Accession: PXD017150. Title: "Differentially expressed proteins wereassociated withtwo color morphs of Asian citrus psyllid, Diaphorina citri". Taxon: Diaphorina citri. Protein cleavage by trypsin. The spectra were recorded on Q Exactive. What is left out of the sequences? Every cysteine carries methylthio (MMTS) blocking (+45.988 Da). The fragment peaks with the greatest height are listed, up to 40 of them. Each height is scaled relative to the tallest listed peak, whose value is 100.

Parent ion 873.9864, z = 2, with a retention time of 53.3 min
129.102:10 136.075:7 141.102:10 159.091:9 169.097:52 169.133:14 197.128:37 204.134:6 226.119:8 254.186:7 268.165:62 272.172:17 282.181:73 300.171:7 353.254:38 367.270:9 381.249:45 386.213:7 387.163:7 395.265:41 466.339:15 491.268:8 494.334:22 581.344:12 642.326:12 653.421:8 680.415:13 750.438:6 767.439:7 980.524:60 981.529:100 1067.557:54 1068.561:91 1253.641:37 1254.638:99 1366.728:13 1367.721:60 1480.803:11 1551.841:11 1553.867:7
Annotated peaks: y2 = 272.172, y3 = 386.213, y5 = 642.326, y8 = 980.524, y9 = 1067.557, y10 = 1253.641, y11 = 1366.728, b2 = 197.128, b3 = 268.165, b4 = 381.249, b5 = 494.334, b6 = 680.415, b7 = 767.439, a2 = 169.133, a4 = 353.254, a5 = 466.339, int. PAI = 282.181, int. PAIL = 395.265, int. PAILW = 581.344, imm. W = 159.091
Ranking:
1. VPAILWSPQIQQNPR - high
Molecular formula: C80H127N23O21 | Theoretical neutral mass: 1745.9577 Da | Precursor error: +0.3 ppm | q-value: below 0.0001 | From protein: Arylsulfatase B-like (LOC103517846, A0A1S3DG86) | Location: 323-337